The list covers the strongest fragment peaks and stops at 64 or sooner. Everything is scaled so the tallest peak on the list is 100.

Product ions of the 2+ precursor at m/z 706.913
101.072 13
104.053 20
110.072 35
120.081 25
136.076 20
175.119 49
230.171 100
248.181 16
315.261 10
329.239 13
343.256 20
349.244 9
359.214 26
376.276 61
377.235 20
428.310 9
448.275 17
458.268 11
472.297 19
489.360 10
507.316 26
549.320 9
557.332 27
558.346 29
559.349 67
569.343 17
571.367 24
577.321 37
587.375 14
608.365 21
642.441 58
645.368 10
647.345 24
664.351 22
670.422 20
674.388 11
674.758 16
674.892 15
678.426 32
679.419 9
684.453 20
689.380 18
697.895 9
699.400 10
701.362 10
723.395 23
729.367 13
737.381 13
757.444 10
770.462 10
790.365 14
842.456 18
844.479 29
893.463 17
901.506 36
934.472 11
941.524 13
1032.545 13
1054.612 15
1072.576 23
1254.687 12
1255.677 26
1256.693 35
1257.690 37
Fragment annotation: 175.119 (y1 +R), 569.343 (y5), 729.367 (y6 +C[Carbamidomethyl]), 842.456 (y7 +I), 1054.612 (y9 +LV), 359.214 (b1 +[TMT6plex]-E), 472.297 (b2 +L), 571.367 (b3 +V), 684.453 (b4 +I), 844.479 (b5 +C[Carbamidomethyl]), 941.524 (b6 +P), 230.171 (intact tag)
Putative peptide: [TMT6plex]-ELVIC[Carbamidomethyl]PPVTR (secure)
Modified residues: a TMT 6/10/11-plex tag on the N-terminus and carbamidomethylation on C5
Molecular formula: C60[13C]4H110N15[15N]O17S
Monoisotopic mass: 1411.8060 Da
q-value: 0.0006
Source protein: WD repeat-containing protein 7 (Wdr7, Q9ERH3)
Location: 322-331
Precursor neutral mass: 1411.811 Da
Stretches of unproven order: P7-T9

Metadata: The analysed material came from Rattus norvegicus. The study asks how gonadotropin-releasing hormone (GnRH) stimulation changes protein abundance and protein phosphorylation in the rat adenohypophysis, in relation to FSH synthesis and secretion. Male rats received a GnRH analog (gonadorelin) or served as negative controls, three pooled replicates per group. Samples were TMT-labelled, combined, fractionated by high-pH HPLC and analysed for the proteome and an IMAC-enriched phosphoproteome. Conditions of this sample: material: adenohypophysis; multiplexed conditions: negative control and GnRH (gonadorelin) treated. The proteins had been digested by trypsin. Spectra from Q Exactive HF, fragmentation method HCD.